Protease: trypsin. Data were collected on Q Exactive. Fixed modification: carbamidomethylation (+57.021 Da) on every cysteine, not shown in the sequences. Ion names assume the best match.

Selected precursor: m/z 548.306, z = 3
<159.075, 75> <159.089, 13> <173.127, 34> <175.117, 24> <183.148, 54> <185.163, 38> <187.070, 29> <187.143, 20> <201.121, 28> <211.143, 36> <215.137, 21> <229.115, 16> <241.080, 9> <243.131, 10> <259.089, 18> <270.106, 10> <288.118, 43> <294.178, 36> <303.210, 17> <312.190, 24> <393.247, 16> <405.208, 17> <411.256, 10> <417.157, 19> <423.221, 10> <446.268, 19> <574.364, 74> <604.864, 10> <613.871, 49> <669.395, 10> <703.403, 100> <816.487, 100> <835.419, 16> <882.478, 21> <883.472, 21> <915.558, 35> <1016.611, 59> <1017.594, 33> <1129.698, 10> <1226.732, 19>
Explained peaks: b2 159.08; internal TV-28 173.13; internal PL-28 183.15; internal GE 187.07; internal LT-28 187.14; internal TV 201.12; internal PL 211.14; internal LT 215.14; internal EE-18 241.08; internal LE 243.13; internal EE 259.09; b3-18 270.11; b3 288.12; internal PLT-18 294.18; y2 303.21; internal PLT 312.19; internal PLTV 411.26; b4 417.16; y5 574.36; y11-18(2+) 604.86; y11(2+) 613.87; y12-18(2+) 669.40; y6 703.40; y7 816.49; y8 915.56; y9 1016.61; y10 1129.70; y11 1226.73
Match: TGEEPLTVLESAIRK
Estimated probability: 99%
Not ruled out: nothing close
Modifications: none
Molecular formula: C71H123N19O25
Theoretical neutral mass: 1641.8938 Da
Intensity explained: 80%
Residues the ladder does not order: T1-G2, S11-I13, R14-K15